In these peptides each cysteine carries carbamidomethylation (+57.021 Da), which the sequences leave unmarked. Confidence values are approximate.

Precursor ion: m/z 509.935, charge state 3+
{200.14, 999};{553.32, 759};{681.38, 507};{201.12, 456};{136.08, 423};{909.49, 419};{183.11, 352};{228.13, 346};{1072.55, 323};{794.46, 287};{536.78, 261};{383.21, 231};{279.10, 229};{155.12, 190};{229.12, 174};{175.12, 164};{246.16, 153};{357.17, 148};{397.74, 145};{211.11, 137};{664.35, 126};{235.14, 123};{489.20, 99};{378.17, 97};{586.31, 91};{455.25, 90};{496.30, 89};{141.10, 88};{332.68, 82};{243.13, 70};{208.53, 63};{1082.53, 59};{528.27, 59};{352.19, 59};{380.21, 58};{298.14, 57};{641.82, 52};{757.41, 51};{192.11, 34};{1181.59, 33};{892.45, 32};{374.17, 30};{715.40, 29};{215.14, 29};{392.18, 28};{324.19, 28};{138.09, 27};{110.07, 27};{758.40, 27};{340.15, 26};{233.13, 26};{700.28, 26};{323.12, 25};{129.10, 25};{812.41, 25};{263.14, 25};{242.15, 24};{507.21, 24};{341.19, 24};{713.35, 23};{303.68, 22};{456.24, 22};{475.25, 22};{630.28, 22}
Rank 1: NLEVYDLQGLHAR 99%
Modifications: none
Elemental formula: C67H106N20O21
Matched intensity: 84%
Backbone bonds with an ion: 11 of 12
Protein: Carbamoyl phosphate synthase large chain (carB, A0A1R1JIC3)
Position in protein: 1074-1086
Stretches of unproven order: N1-L2
Peak annotations: y(1)+ = 175.12; y(2)+ = 246.16; y(3)+ = 383.21; y(3)++ = 192.11; y(4)+ = 496.30; y(5)+ = 553.32; y(6)+ = 681.38; y(6)++ = 341.19; y(7)+ = 794.46; y(7)++ = 397.74; y(8)+ = 909.49; y(8)++ = 455.25; y(9)+ = 1072.55; y(9)++ = 536.78; y(10)++ = 586.31; b(2)+ = 228.13; b(3)+ = 357.17; b(4)+ = 456.24; b(11)++ = 641.82; y(6)-NH3+ = 664.35; y(6)-NH3++ = 332.68; y(8)-NH3+ = 892.45; y(9)-NH3++ = 528.27; b(2)-NH3+ = 211.11; b(3)-NH3+ = 340.15; a(2)+ = 200.14; internal-EV-CO = 201.12; internal-LE-CO = 215.14; internal-EV = 229.12; internal-VY-CO = 235.14; internal-LQ = 242.15; internal-LE = 243.13; internal-VY = 263.14; internal-YD = 279.10; internal-EVY-H2O = 374.17; internal-VYD = 378.17; internal-EVY = 392.18; internal-EVYD = 507.21; H immonium = 110.07; Y immonium = 136.08

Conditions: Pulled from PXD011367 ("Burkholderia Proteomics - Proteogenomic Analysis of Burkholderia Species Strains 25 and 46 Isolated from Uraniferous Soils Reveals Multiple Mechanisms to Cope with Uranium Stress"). The biological source of the sample is Burkholderia sp. H5.7(2011). Proteins were cut into peptides with trypsin. Recorded on Q Exactive.